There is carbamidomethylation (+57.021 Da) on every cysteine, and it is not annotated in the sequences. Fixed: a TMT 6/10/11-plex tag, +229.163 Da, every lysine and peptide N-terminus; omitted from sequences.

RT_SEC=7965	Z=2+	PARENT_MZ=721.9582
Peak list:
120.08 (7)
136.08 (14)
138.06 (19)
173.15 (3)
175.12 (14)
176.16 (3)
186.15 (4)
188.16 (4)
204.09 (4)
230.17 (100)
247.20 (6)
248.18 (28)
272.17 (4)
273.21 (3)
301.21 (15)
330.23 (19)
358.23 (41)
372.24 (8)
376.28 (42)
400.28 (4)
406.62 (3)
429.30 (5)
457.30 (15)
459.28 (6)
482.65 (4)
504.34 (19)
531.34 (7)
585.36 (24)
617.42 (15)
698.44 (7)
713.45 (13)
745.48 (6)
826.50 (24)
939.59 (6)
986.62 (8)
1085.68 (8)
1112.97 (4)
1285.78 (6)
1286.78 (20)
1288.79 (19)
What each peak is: 376.28 -> y1 +K | 504.34 -> y2 +Q | 617.42 -> y3 +L | 745.48 -> y4 +Q | 986.62 -> y6 +QL | 1085.68 -> y7 +V | 358.23 -> b1 +Q | 457.30 -> b2 +V | 585.36 -> b3 +Q | 698.44 -> b4 +L | 826.50 -> b5 +Q | 939.59 -> b6 +L | 330.23 -> a1 | 429.30 -> a2 | 713.45 -> precursor-NH3++ | 230.17 -> cleaved tag
Interpretation: QVQLQLQK
Estimated probability: 99%
PTMs: only the fixed ones | Molecular formula: C59[13C]8H117N15[15N]2O17 | Precursor error: -0.3 ppm | Cleavages seen: 7 of 7 | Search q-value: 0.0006 | From protein: Cip1-interacting zinc finger protein (CIZ1, Q9ULV3) | Protein positions: 418-425 | Taxon: Homo sapiens | Measured neutral mass: 1441.902 Da | Order taken from the database: none

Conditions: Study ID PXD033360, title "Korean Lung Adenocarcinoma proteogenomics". The sample was sourced from Homo sapiens. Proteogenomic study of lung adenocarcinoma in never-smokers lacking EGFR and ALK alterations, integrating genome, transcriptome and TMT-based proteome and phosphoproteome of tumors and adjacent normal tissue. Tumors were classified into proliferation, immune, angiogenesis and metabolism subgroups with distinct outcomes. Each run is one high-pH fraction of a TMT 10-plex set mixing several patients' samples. Sample details: material: lung tissue; clinical group: never-smoker lung adenocarcinoma without EGFR or ALK alteration; extract: tryptic peptides, high-pH reversed-phase fraction, global proteome; fraction: 15. The peptides come from proteins digested with trypsin. Spectra from Q Exactive, fragmentation method HCD.